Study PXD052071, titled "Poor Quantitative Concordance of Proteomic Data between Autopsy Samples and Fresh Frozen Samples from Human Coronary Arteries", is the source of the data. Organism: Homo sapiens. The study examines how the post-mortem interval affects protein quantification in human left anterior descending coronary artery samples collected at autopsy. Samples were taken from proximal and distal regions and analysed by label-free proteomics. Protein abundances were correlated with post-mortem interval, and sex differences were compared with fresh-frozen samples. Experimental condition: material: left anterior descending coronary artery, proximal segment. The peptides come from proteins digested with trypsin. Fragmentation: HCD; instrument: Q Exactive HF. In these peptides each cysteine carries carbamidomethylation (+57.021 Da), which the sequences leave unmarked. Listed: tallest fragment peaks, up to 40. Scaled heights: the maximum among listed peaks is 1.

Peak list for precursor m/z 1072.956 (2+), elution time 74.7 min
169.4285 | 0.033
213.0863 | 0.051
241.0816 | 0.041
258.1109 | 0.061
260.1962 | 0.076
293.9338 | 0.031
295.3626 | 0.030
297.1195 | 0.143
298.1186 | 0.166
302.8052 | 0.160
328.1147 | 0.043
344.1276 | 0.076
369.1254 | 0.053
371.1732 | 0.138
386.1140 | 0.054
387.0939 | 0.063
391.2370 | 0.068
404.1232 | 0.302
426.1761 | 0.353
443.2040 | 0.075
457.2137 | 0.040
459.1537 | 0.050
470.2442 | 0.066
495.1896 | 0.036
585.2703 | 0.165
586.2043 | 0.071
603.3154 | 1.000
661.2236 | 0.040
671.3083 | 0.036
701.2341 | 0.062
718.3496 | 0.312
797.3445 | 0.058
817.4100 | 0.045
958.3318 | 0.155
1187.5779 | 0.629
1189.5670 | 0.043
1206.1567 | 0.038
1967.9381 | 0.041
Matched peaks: y2 +IK at 260.20, y3 +M at 391.24, y5 +PD at 603.32, y6 +D at 718.35, y7 +V at 817.41, y10 +PCL at 1187.58, b2 +(-17.03)-QW at 298.12, b3 +Q at 426.18, b4 +C at 586.20, b5 +D at 701.23, b7 +QE at 958.33, internal DP at 213.09, internal DPD at 328.11, internal PDM at 344.13, internal PCL at 371.17, internal QCD at 404.12, internal PDMI at 457.21, internal DPDM at 459.15, internal PCLV at 470.24, internal PCLVD at 585.27
Proposed peptide: (-17.03)-QWQCDQEPCLVDPDMIK
How sure: 99%
Mods: cyclisation to pyroglutamate on the N-terminus
Calculated mass: 2143.9013 Da
Bonds covered: 10 of 16
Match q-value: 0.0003
Species: Homo sapiens
Measured neutral mass: 2143.897 Da
Order not shown by the fragments: Q1-W2, Q6-E7, P8-L10, P13-D14, I16-K17